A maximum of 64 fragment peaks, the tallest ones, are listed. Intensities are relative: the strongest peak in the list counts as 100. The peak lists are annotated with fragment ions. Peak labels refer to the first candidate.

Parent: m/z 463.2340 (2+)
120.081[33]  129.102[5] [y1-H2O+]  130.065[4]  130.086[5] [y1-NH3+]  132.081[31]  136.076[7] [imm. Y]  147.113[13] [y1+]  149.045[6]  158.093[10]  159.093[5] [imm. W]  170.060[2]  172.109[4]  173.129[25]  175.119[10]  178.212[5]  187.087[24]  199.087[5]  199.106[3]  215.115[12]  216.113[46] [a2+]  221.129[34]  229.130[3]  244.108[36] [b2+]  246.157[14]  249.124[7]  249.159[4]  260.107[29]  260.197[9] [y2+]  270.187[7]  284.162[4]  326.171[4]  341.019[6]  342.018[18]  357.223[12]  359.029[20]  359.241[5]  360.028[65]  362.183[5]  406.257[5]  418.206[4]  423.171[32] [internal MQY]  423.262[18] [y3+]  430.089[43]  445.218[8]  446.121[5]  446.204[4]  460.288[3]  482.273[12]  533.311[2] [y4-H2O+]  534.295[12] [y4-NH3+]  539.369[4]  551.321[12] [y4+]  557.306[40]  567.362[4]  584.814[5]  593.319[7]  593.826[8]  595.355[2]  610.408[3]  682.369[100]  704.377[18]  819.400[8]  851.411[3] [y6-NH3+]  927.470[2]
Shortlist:
  GWMQYIK (almost certain, 98%)
Modified residues: none | Theoretical neutral mass: 924.4528 Da | Precursor error: +0.7 ppm | Backbone bonds with an ion: 5 of 6 | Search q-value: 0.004 | Protein: RNA helicase (LOC113500580, A0A7E5W9R2) | Protein positions: 461-467 | Measured neutral mass: 924.453 Da | Stretches of unproven order: G1-W2

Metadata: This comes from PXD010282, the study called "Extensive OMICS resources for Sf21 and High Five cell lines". Organisms in this study: Spodoptera frugiperda and Trichoplusia ni. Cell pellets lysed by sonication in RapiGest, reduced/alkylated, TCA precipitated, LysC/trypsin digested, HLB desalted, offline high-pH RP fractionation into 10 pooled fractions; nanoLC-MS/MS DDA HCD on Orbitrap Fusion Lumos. Recorded for this sample: strain: High Five; material: cells; extract: tryptic peptides, high pH reversed-phase prefractionated; method: MaxQuant Andromeda peak list, HCD FTMS. Digestion protease: trypsin. Fragments with a clear isotope pattern were recalculated as singly charged ions.